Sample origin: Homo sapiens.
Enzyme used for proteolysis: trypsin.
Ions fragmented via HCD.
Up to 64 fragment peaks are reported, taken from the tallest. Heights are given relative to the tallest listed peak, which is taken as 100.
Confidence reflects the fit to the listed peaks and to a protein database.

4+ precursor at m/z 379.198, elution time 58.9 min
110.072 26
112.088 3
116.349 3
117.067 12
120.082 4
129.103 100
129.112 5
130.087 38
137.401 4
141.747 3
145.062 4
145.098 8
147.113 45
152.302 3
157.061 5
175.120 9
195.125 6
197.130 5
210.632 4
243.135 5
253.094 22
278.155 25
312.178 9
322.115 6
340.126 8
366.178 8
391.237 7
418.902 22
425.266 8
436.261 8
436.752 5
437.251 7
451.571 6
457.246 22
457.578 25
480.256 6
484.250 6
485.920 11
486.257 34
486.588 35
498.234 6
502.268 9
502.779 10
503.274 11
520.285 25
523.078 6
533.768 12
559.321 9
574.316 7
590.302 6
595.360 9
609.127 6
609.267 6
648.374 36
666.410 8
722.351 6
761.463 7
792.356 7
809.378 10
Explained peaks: 147.113 [y(1)] | 278.155 [y(2)] | 391.237 [y(3)] | 520.285 [y(4)] | 648.374 [y(5)] | 761.463 [y(6)] | 502.779 [y(8)²⁺] | 559.321 [y(9)²⁺] | 418.902 [y(10)³⁺] | 457.246 [y(11)³⁺] | 486.257 [y(12)³⁺] | 145.062 [b(2)] | 129.103 [y(1)-H2O] | 130.087 [y(1)-NH3] | 502.268 [y(4)-H2O] | 436.261 [y(7)-H2O²⁺] | 436.752 [y(7)-NH3²⁺] | 117.067 [a(2)] | 243.135 [int EI] | 253.094 [int DH] | 322.115 [int SDH-H2O] | 340.126 [int SDH] | 366.178 [int DHL] | 110.072 [imm H] | 457.578 [y(11)³⁺ isotope] | 486.588 [y(12)³⁺ isotope]
Leading candidate: GSDHLDQLKEIMK
Estimated confidence: confident, 99%
Mods: none; Chemical formula: C64H108N18O22S; Calculated monoisotopic mass: 1512.7606 Da; Share of listed intensity explained: 72%; Backbone bonds with an ion: 11 of 12; Source protein: Mitogen-activated protein kinase 12 (MAPK12, P53778); Location: 228-240; Precursor neutral mass: 1512.763 Da; Order not fixed by the main ion series: D6-Q7